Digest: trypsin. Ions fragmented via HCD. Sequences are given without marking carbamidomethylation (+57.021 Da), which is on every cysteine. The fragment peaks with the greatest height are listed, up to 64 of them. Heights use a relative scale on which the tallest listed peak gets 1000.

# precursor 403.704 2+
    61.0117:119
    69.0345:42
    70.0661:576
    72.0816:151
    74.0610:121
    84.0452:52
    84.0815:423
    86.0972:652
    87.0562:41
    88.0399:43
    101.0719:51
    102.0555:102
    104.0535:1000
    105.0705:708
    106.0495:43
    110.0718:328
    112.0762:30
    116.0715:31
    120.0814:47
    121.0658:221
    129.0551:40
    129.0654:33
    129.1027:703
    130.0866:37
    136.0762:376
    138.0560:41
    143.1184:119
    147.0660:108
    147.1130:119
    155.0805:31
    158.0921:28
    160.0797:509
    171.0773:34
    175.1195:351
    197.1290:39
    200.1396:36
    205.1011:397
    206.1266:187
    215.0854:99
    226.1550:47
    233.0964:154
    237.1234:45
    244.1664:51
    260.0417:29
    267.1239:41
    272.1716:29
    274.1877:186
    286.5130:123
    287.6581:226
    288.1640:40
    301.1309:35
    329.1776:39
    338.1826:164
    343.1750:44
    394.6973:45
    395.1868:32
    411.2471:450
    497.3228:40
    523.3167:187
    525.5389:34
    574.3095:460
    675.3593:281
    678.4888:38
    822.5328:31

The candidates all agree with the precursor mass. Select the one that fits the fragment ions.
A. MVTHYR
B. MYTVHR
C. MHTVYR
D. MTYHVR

Option D, MTYHVR.

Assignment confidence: very high
Ion assignments:
72.0816,imm. V
74.0610,imm. T
104.0535,imm. M
110.0718,imm. H
136.0762,imm. Y
158.0921,y1-NH3
175.1195,y1
205.1011,a2
215.0854,b2-H2O
233.0964,b2
274.1877,y2
287.6581,y4(2+)
301.1309,internal YH
329.1776,y5-H2O(2+)
338.1826,y5(2+)
394.6973,parent-H2O(2+)
395.1868,parent-NH3(2+)
411.2471,y3
574.3095,y4
675.3593,y5